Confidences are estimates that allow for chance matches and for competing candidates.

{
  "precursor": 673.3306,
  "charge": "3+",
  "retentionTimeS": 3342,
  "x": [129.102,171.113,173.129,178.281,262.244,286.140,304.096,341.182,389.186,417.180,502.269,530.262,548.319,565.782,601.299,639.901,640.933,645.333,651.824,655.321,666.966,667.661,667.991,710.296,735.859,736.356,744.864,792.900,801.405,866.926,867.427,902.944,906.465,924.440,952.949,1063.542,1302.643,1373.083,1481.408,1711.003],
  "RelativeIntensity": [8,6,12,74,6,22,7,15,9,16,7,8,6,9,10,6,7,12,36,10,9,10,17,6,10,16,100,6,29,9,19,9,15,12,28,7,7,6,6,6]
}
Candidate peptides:
1. IGDMIWTASHTNGSSAITR, 99%
Molecular formula: C85H136N26O29S; Calculated mass: 2016.9687 Da; Precursor mass error: +0.6 ppm; Share of listed intensity explained: 62%; Cleavages seen: 9 of 18; Protein match: Type II restriction enzyme BsuMI component YdiR (ydiR, O35025); Taxon: Bacillus subtilis; Measured neutral mass: 2016.970 Da
Fragment ions: b2 171.113, b3 286.140, int. GDM 304.096, a4 389.186, b4 417.180, a5 502.269, b5 530.262, y11^2 565.782, y12^2 601.299, y13^2 651.824, prec-NH3^3 667.661, prec-NH3^3 13C 667.991, y14-H2O^2 735.859, y14-NH3^2 736.356, y14^2 744.864, y15^2 801.405, y16^2 866.926, y9 906.465, y17^2 924.440, y18^2 952.949, y13 1302.643

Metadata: The biological source of the sample is Bacillus subtilis subsp. subtilis str. 168. Experimental condition: strain: 168; material: cells, soluble proteome; treatment: in-cell crosslinking with DSSO; extract: crosslinked peptides enriched by cation exchange and size exclusion chromatography. Enzymatic digestion was performed using trypsin. The mass spectrometer used for acquisition was Orbitrap Fusion Lumos.